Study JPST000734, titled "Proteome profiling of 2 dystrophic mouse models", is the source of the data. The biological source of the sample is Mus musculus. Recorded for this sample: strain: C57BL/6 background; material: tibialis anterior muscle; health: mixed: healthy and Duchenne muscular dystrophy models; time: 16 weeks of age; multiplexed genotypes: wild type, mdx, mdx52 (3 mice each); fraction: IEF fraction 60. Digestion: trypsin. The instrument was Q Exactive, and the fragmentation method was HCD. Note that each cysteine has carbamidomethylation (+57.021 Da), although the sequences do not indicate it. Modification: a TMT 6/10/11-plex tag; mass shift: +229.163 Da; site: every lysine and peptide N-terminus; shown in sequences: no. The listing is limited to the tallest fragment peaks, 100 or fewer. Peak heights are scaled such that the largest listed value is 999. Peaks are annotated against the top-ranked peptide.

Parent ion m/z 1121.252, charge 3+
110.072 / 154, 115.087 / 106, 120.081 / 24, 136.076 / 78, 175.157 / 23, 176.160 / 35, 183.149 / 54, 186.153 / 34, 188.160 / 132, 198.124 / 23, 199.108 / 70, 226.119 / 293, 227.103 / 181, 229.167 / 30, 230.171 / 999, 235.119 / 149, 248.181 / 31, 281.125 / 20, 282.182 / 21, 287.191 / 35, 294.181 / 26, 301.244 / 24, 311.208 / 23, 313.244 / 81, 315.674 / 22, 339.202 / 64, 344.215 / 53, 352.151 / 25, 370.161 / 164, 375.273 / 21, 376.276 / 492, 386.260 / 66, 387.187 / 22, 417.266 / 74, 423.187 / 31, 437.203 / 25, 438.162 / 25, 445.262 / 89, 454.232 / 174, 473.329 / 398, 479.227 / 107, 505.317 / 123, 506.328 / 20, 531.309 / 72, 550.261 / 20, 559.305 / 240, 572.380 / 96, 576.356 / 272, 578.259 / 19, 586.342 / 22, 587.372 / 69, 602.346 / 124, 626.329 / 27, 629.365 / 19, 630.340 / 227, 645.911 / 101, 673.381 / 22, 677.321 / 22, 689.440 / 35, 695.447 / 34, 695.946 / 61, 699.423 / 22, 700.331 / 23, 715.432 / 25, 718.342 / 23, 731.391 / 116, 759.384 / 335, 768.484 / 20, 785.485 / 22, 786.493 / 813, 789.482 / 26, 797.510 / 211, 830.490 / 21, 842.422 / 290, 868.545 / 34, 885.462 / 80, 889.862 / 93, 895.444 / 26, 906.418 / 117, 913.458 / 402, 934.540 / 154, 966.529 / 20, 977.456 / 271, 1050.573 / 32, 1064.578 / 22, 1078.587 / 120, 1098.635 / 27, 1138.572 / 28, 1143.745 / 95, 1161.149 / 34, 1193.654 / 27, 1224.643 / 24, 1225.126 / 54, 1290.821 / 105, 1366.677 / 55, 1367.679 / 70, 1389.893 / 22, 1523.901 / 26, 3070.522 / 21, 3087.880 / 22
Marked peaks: 376.276 y1 +K, 505.317 y2 +E, 576.356 y3 +A, 689.440 y4 +I, 786.493 y5 +P, 1143.745 y6 +K, 572.380 y6++, 1290.821 y7 +F, 645.911 y7++, 1389.893 y8 +V, 695.447 y8++, 287.191 b1 +G, 344.215 b2 +G, 445.262 b3 +T, 559.305 b4 +N, 630.340 b5 +A, 759.384 b6 +E, 906.418 b7 +M[+15.9949], 977.456 b8 +A, 768.484 y5-H2O, 842.422 b7-CH4SO, 913.458 b8-CH4SO, 1138.572 b10-CH4SO, 1366.677 b12-CH4SO, 417.266 a3, 531.309 a4, 602.346 a5, 731.391 a6, 282.182 int. PIA, 339.202 int. PQI, 454.232 int. PQID, 718.342 int. PQIDYT, 120.081 immonium F, 136.076 immonium Y, 230.171 intact tag, 1367.679 b12-CH4SO isotope
Top hit: GGTNAEM[+15.9949]APQIDYTM[+15.9949]MVFKPIAEK, toss-up, 55% or GGTNAEM[+15.9949]APQIDYTMM[+15.9949]VFKPIAEK, toss-up, 45%
Too few site-determining ions to place the modification firmly.
From protein: RNA 3'-terminal phosphate cyclase (RtcA, Q9D7H3)
Residues: 123-146
Taxon: Mus musculus